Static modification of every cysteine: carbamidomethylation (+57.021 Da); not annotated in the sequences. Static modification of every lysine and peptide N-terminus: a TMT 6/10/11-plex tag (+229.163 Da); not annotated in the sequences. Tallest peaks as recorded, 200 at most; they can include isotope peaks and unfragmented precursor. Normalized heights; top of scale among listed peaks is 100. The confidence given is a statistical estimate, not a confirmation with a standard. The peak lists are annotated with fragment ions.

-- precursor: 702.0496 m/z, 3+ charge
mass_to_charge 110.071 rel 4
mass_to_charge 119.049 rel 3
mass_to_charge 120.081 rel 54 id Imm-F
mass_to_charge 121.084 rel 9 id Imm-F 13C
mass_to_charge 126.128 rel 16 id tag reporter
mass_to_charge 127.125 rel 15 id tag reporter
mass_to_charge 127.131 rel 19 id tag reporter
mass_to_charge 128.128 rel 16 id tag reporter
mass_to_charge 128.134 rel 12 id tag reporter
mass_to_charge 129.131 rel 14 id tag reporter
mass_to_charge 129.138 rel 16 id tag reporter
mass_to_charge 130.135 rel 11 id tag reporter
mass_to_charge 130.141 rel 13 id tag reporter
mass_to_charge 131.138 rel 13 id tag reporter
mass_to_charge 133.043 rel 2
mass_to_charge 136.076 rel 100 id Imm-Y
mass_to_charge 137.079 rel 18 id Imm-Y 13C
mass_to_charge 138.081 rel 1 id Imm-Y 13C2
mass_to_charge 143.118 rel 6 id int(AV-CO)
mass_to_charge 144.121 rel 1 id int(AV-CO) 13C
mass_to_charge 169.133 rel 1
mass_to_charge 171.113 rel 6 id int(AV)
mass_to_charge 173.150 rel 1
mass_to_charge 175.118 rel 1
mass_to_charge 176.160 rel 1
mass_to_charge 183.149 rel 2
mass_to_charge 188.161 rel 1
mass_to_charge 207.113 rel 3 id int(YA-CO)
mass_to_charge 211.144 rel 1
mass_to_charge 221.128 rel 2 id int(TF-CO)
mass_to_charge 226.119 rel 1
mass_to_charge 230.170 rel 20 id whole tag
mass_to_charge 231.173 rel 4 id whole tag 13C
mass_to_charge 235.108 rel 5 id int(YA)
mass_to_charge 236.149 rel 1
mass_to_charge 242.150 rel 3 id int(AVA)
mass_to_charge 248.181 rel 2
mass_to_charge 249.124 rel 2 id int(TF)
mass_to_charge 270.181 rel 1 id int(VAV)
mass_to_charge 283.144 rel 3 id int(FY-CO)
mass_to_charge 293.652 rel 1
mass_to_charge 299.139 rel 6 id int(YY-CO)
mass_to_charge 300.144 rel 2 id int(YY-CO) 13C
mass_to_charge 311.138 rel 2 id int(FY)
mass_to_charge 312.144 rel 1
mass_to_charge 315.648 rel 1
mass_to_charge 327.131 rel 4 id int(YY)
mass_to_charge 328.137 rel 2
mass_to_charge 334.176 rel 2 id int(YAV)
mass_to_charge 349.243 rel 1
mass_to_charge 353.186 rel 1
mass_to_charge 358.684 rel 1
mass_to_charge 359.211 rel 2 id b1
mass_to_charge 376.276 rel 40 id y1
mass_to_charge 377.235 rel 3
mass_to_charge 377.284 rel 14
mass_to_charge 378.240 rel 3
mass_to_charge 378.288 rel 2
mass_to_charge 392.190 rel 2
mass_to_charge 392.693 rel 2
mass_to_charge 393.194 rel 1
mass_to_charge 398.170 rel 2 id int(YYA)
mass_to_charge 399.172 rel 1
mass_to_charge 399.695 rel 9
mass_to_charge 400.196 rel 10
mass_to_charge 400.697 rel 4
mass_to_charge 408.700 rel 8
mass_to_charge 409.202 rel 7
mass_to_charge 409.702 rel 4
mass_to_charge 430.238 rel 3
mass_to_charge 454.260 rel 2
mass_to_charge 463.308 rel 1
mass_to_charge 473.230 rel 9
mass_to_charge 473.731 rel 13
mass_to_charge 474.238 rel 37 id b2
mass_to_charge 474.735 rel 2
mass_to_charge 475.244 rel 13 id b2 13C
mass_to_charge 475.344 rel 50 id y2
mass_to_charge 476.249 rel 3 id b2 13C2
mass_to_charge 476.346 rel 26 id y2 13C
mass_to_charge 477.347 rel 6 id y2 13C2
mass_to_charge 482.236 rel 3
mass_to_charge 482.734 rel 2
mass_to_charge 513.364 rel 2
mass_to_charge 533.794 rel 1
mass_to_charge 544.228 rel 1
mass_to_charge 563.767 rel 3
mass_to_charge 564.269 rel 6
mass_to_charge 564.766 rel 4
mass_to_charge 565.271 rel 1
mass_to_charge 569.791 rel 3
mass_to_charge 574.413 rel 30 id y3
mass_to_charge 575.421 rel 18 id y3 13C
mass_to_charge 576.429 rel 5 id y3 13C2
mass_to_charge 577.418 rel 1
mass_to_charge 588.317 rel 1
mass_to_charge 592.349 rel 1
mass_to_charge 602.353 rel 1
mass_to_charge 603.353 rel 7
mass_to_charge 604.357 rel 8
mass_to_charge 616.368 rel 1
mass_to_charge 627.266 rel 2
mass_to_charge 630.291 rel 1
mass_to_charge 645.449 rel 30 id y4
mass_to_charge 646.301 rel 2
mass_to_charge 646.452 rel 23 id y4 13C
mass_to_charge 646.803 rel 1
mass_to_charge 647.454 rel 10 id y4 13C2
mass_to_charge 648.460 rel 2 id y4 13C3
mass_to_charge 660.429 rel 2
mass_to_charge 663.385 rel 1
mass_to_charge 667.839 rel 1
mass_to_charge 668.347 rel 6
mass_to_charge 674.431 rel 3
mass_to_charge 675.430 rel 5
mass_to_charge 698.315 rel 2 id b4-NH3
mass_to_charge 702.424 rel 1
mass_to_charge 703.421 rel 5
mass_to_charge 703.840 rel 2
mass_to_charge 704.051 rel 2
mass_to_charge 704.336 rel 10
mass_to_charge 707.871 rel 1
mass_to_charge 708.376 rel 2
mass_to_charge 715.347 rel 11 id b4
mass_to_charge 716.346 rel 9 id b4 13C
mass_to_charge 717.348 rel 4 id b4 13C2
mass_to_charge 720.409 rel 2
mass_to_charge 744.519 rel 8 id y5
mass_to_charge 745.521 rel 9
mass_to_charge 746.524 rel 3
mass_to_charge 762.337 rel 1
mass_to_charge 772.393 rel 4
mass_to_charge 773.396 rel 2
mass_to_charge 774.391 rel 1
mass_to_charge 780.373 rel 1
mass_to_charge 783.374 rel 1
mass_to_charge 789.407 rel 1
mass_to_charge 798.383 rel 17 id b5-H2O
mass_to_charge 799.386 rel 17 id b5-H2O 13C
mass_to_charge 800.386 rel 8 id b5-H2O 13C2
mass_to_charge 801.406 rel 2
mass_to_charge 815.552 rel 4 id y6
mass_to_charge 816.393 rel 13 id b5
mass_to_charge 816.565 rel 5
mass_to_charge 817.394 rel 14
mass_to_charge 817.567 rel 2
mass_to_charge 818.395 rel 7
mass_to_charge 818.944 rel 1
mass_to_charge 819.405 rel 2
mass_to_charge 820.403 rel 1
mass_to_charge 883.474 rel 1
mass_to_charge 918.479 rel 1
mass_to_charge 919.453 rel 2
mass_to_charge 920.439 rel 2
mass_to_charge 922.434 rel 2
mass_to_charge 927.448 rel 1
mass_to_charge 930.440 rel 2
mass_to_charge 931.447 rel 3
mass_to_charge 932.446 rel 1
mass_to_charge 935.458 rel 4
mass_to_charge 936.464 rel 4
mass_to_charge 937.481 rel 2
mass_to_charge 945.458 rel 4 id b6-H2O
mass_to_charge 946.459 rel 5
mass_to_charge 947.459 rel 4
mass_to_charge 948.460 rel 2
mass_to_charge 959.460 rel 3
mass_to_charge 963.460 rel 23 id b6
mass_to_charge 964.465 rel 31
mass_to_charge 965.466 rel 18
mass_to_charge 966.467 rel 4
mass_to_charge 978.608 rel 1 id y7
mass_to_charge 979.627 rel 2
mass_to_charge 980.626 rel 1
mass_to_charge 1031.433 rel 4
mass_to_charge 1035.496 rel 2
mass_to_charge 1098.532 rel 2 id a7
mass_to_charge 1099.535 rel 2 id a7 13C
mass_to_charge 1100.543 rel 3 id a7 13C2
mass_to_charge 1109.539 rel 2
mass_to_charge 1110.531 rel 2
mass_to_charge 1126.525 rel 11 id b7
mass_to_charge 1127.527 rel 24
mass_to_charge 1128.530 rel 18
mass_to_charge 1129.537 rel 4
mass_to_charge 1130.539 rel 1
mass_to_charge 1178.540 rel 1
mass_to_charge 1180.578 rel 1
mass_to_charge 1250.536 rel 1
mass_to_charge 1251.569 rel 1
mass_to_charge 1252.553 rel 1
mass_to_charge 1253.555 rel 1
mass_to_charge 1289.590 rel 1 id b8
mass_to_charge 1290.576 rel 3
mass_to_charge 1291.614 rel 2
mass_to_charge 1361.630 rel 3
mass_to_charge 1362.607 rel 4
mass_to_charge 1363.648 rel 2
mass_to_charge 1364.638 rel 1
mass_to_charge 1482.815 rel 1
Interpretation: EDP[+15.9949]QTFYYAVAVVK
Probability: 0.75
Observed mass: 2103.127 Da

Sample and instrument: The sample derives from Homo sapiens. Sample details: material: vitreous humor. The digesting enzyme was trypsin. Tandem mass spectra were obtained on Orbitrap Exploris 480 by means of HCD fragmentation.